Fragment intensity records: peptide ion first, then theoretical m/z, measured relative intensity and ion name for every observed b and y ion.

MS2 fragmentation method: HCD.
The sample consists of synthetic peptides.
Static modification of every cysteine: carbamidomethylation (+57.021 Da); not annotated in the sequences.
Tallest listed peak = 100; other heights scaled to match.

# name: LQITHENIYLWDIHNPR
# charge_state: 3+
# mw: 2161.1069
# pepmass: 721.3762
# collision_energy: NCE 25
| mz | height | ion |
| ----- | ----- | ----- |
| 722.383 | 100 | b6 |
| 242.150 | 28 | b2 |
| 751.385 | 22 | y6 |
| 937.464 | 22 | y7 |
| 523.274 | 19 | y4 |
| 904.447 | 19 | y14^2+ |
| 960.989 | 19 | y15^2+ |
| 469.236 | 16 | y7^2+ |
| 949.510 | 16 | b8 |
| 386.215 | 12 | y3 |
| 636.358 | 12 | y5 |
| 853.924 | 12 | y13^2+ |
| 1112.573 | 12 | b9 |
| 272.172 | 9 | y2 |
| 318.682 | 9 | y5^2+ |
| 1225.658 | 9 | b10 |
| 262.140 | 6 | y4^2+ |
| 475.259 | 6 | b8^2+ |
| 525.778 | 6 | y8^2+ |
| 556.790 | 6 | b9^2+ |
| 785.394 | 6 | y12^2+ |
| 836.426 | 6 | b7 |
| 1050.548 | 6 | y8 |
| 355.234 | 3 | b3 |
| 376.196 | 3 | y6^2+ |
| 607.309 | 3 | y9^2+ |
| 613.332 | 3 | b10^2+ |
| 763.886 | 3 | b12^2+ |
| 888.957 | 3 | b14^2+ |
| 945.979 | 3 | b15^2+ |
| 1213.611 | 3 | y9 |

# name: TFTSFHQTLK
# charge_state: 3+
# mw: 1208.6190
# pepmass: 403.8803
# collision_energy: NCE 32
| mz | height | ion |
| ----- | ----- | ----- |
| 147.113 | 100 | y1 |
| 626.362 | 97 | y5 |
| 313.685 | 69 | y5^2+ |
| 481.259 | 69 | y8^2+ |
| 387.219 | 63 | y6^2+ |
| 430.735 | 63 | y7^2+ |
| 489.303 | 54 | y4 |
| 773.430 | 50 | y6 |
| 249.123 | 43 | b2 |
| 860.462 | 40 | y7 |
| 361.245 | 35 | y3 |
| 260.197 | 28 | y2 |
| 961.510 | 11 | y8 |
| 554.793 | 8 | y9^2+ |
| 584.271 | 8 | b5 |
| 849.389 | 4 | b7 |
| 350.171 | 2 | b3 |

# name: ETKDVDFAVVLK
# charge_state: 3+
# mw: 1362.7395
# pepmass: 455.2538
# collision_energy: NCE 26
| mz | height | ion |
| ----- | ----- | ----- |
| 458.334 | 100 | y4 |
| 529.371 | 86 | y5 |
| 359.265 | 56 | y3 |
| 260.197 | 46 | y2 |
| 676.439 | 34 | y6 |
| 688.315 | 23 | b6 |
| 147.113 | 22 | y1 |
| 338.723 | 13 | y6^2+ |
| 229.670 | 10 | y4^2+ |
| 791.466 | 7 | y7 |
| 567.332 | 5 | y10^2+ |
| 835.383 | 5 | b7 |
| 265.189 | 4 | y5^2+ |
| 474.219 | 3 | b4 |
| 573.288 | 3 | b5 |
| 617.856 | 3 | y11^2+ |
| 906.420 | 3 | b8 |
| 1005.562 | 2 | y9 |
| 418.195 | 1 | b7^2+ |

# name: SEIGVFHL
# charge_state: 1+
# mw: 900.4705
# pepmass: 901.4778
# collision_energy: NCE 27
| mz | height | ion |
| ----- | ----- | ----- |
| 269.161 | 100 | y2 |
| 416.229 | 68 | y3 |
| 770.383 | 48 | b7 |
| 685.403 | 28 | y6 |
| 572.319 | 25 | y5 |
| 387.187 | 20 | b4 |
| 486.256 | 19 | b5 |
| 633.324 | 10 | b6 |
| 515.298 | 8 | y4 |
| 217.082 | 3 | b2 |
| 330.166 | 3 | b3 |

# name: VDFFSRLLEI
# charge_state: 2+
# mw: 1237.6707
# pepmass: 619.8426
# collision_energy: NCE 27
| mz | height | ion |
| ----- | ----- | ----- |
| 1024.583 | 100 | y8 |
| 877.514 | 88 | y7 |
| 730.446 | 86 | y6 |
| 978.541 | 85 | b8 |
| 1139.609 | 74 | y9 |
| 1107.583 | 63 | b9 |
| 215.103 | 60 | b2 |
| 132.102 | 48 | y1 |
| 865.457 | 40 | b7 |
| 362.171 | 35 | b3 |
| 643.414 | 18 | y5 |
| 261.145 | 16 | y2 |
| 752.373 | 16 | b6 |
| 512.795 | 11 | y8^2+ |
| 433.232 | 5 | b7^2+ |

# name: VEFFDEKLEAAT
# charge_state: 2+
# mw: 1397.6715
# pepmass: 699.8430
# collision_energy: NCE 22
| mz | height | ion |
| ----- | ----- | ----- |
| 229.118 | 100 | b2 |
| 1170.568 | 80 | y10 |
| 640.314 | 57 | b11^2+ |
| 1023.499 | 46 | y9 |
| 604.795 | 45 | b10^2+ |
| 876.431 | 40 | y8 |
| 1208.583 | 40 | b10 |
| 376.187 | 35 | b3 |
| 585.787 | 33 | y10^2+ |
| 1137.546 | 30 | b9 |
| 191.103 | 26 | y2 |
| 120.066 | 22 | y1 |
| 1279.620 | 22 | b11 |
| 767.325 | 14 | b6 |
| 761.404 | 12 | y7 |
| 638.282 | 11 | b5 |
| 569.277 | 10 | b9^2+ |
| 262.140 | 9 | y3 |
| 523.255 | 8 | b4 |
| 1008.504 | 8 | b8 |
| 632.361 | 7 | y6 |
| 650.309 | 5 | y11^2+ |
| 1299.610 | 5 | y11 |
| 391.182 | 4 | y4 |
| 895.420 | 4 | b7 |
| 504.266 | 2 | y5 |
| 504.755 | 2 | b8^2+ |
| 512.253 | 2 | y9^2+ |

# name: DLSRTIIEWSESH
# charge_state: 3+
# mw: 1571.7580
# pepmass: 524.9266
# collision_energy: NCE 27
| mz | height | ion |
| ----- | ----- | ----- |
| 686.383 | 100 | b6 |
| 645.263 | 87 | y5 |
| 672.831 | 80 | y11^2+ |
| 459.183 | 70 | y4 |
| 774.305 | 58 | y6 |
| 799.467 | 51 | b7 |
| 928.510 | 49 | b8 |
| 243.109 | 29 | y2 |
| 156.077 | 26 | y1 |
| 573.299 | 22 | b5 |
| 323.135 | 19 | y5^2+ |
| 229.118 | 18 | b2 |
| 343.695 | 17 | b6^2+ |
| 372.151 | 16 | y3 |
| 887.389 | 14 | y7 |
| 400.237 | 9 | b7^2+ |
| 464.759 | 7 | b8^2+ |
| 444.198 | 6 | y7^2+ |
| 287.153 | 5 | b5^2+ |
| 472.251 | 3 | b4 |
| 629.315 | 3 | y10^2+ |
| 230.095 | 2 | y4^2+ |
| 387.656 | 2 | y6^2+ |

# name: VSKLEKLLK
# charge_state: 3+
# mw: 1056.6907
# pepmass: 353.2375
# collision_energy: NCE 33
| mz | height | ion |
| ----- | ----- | ----- |
| 743.503 | 100 | y6 |
| 147.113 | 85 | y1 |
| 630.419 | 41 | y5 |
| 260.197 | 38 | y2 |
| 373.281 | 36 | y3 |
| 479.818 | 32 | y8^2+ |
| 501.376 | 27 | y4 |
| 436.302 | 19 | y7^2+ |
| 428.287 | 8 | b4 |
| 187.108 | 5 | b2 |
| 557.329 | 3 | b5 |
| 279.168 | 1 | b5^2+ |
| 871.598 | 1 | y7 |

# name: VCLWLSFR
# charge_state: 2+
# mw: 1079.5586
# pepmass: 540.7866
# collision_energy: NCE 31
| mz | height | ion |
| ----- | ----- | ----- |
| 708.383 | 100 | y5 |
| 821.467 | 99 | y6 |
| 260.106 | 56 | b2 |
| 522.303 | 42 | y4 |
| 409.219 | 25 | y3 |
| 981.497 | 25 | y7 |
| 373.190 | 10 | b3 |
| 175.119 | 9 | y1 |
| 491.252 | 8 | y7^2+ |
| 322.187 | 3 | y2 |
| 411.237 | 2 | y6^2+ |
| 559.270 | 2 | b4 |

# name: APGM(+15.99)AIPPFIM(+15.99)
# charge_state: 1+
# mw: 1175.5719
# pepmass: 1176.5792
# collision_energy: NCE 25
| mz | height | ion |
| ----- | ----- | ----- |
| 620.311 | 100 | y5 |
| 557.275 | 13 | b6 |
| 1011.533 | 6 | b10 |
| 733.395 | 3 | y6 |
| 898.449 | 3 | b9 |
| 373.154 | 2 | b4 |
| 654.328 | 2 | b7 |
| 444.191 | 1 | b5 |

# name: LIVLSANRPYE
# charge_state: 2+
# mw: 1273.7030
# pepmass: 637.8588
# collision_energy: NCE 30
| mz | height | ion |
| ----- | ----- | ----- |
| 227.175 | 100 | b2 |
| 836.390 | 99 | y7 |
| 949.474 | 72 | y8 |
| 1048.542 | 72 | y9 |
| 326.244 | 47 | b3 |
| 749.358 | 26 | y6 |
| 678.321 | 16 | y5 |
| 408.177 | 8 | y3 |
| 148.060 | 6 | y1 |
| 564.278 | 5 | y4 |
| 867.541 | 5 | b8 |
| 439.328 | 4 | b4 |
| 1161.626 | 3 | y10 |
| 311.124 | 2 | y2 |
| 475.241 | 2 | y8^2+ |
| 526.360 | 2 | b5 |